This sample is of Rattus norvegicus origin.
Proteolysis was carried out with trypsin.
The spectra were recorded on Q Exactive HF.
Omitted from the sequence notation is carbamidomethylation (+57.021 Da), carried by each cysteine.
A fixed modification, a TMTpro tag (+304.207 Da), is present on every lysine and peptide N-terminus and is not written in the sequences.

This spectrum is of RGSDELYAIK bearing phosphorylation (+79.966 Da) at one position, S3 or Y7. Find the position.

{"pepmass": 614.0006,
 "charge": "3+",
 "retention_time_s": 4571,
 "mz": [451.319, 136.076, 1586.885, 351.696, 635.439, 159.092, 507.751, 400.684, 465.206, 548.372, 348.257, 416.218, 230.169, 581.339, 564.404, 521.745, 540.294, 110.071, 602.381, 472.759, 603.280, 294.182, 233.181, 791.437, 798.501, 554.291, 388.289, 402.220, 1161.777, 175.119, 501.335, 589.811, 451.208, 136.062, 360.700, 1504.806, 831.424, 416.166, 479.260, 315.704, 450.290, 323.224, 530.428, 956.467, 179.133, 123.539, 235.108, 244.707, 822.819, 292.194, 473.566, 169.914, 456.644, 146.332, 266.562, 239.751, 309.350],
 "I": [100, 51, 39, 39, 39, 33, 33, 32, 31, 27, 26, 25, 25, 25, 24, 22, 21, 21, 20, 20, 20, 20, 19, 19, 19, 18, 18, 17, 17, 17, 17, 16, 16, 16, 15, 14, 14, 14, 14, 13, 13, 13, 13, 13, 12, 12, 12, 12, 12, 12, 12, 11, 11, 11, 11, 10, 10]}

The modification is placed on S3, which gives RGS[+79.9663]DELYAIK. S3 fits b4++ at 400.684, b5++ at 465.206 and b6++ at 521.745; the alternative, Y7, fails to.

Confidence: high
Explained peaks:
136.076	immonium Y
235.108	internal YA
294.182	b3-H3PO4++
351.696	b4-H3PO4++
400.684	b4++
416.218	b5-H3PO4++
451.319	y1
465.206	b5++
472.759	b6-H3PO4++
521.745	b6++
554.291	b7-H3PO4++
564.404	y2
581.339	p-H3PO4+++
589.811	b8-H3PO4++
603.280	b7++
635.439	y3
798.501	y4
831.424	b5-H3PO4